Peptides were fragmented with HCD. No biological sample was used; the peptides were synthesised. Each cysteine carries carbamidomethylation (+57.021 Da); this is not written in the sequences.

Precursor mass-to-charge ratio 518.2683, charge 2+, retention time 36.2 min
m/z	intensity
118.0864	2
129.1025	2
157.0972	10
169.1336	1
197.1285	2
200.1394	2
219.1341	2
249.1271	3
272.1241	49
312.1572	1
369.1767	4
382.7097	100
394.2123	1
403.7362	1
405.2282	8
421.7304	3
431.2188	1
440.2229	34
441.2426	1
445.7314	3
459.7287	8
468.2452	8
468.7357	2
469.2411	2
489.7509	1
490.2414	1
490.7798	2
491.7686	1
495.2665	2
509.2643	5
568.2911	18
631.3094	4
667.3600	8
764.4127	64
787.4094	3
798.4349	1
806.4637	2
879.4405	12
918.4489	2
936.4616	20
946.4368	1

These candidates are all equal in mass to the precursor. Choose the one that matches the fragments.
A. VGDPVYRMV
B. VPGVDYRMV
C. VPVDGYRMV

The answer is A.

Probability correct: 0.99
Labelled peaks: 118.0864 is y1; 129.1025 is a2; 157.0972 is b2; 169.1336 is int PV-28; 197.1285 is int PV; 249.1271 is y2; 272.1241 is b3; 312.1572 is int DPV; 369.1767 is b4; 382.7097 is y6^2; 394.2123 is b7^2; 405.2282 is y3; 431.2188 is y7-18^2; 440.2229 is y7^2; 459.7287 is b8^2; 468.2452 is b5; 468.7357 is y8^2; 469.2411 is y8^2 M+1; 509.2643 is precursor-18^2; 568.2911 is y4; 631.3094 is b6; 667.3600 is y5; 764.4127 is y6; 787.4094 is b7; 879.4405 is y7; 918.4489 is b8; 936.4616 is y8